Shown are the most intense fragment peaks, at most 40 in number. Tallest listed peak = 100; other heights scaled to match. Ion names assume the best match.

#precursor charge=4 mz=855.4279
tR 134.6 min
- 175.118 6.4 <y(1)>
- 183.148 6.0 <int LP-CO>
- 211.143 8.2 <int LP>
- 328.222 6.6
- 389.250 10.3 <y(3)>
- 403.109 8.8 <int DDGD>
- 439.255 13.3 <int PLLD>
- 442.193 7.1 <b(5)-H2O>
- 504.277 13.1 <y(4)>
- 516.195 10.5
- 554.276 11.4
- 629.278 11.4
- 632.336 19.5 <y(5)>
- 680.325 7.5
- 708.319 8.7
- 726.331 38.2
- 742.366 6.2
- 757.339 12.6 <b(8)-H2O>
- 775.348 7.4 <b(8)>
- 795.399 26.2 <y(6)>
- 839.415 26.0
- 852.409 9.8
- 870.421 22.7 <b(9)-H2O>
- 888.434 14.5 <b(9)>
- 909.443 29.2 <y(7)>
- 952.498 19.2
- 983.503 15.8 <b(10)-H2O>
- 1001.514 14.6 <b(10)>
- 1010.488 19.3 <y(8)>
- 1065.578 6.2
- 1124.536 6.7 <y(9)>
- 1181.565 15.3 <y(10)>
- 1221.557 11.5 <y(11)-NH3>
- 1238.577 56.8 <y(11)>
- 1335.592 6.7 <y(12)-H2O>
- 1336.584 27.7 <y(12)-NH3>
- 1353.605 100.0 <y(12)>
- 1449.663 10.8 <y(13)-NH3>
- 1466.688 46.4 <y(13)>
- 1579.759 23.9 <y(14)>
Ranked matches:
1. ATDATIDSLLPLLDDGDILIDGGNTNYQDTIR (prob. 0.99)
Elemental formula: C146H236N38O56
Calculated mass: 3417.6787 Da
Precursor mass error: +1.1 ppm
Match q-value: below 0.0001
Residues the ladder does not order: A1-S8, P11-I18, T30-I31

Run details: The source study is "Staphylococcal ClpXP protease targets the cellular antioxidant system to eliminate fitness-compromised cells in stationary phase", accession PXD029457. organism=Staphylococcus aureus. The proteins had been digested by trypsin. Measurements were performed with Orbitrap Fusion Lumos as the instrument.